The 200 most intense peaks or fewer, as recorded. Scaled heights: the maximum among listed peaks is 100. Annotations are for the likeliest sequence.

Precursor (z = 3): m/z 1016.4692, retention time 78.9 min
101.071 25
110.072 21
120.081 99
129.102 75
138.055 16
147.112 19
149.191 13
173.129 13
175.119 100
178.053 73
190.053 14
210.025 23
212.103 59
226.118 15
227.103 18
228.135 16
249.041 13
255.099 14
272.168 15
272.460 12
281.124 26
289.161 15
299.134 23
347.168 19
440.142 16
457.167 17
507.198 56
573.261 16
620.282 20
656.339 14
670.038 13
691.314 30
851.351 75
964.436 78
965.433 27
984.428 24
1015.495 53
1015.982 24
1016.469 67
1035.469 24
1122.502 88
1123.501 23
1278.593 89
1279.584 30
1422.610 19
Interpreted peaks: 175.119 y1 | 212.103 internal PN | 228.135 internal NL | 281.124 internal PNS-H2O | 299.134 internal PNS | 347.168 y3 | 457.167 b5-H2O | 507.198 y4 | 620.282 y5 | 691.314 y6 | 851.351 y7 | 964.436 y8 | 965.433 y8 isotope | 1016.469 prec+++ | 1035.469 y9 | 1122.502 y10 | 1123.501 y10 isotope | 1278.593 y12
Peptide call: GNDTSPSEGTNLNAPNSLGVSALC(+57.02)AIC(+57.02)GDR (0.90)
Chemical formula: C121H199N39O49S2
Monoisotopic mass: 3046.3720 Da
Mass error: +4.5 ppm
Explained intensity: 54%
From protein: Hepatocyte nuclear factor 4-alpha (HNF4A, P41235)
Precursor neutral mass: 3046.386 Da

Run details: Derived from Homo sapiens. The sample: material: colon tissue; method: LC-MS/MS, Q Exactive HF. Ions fragmented via HCD.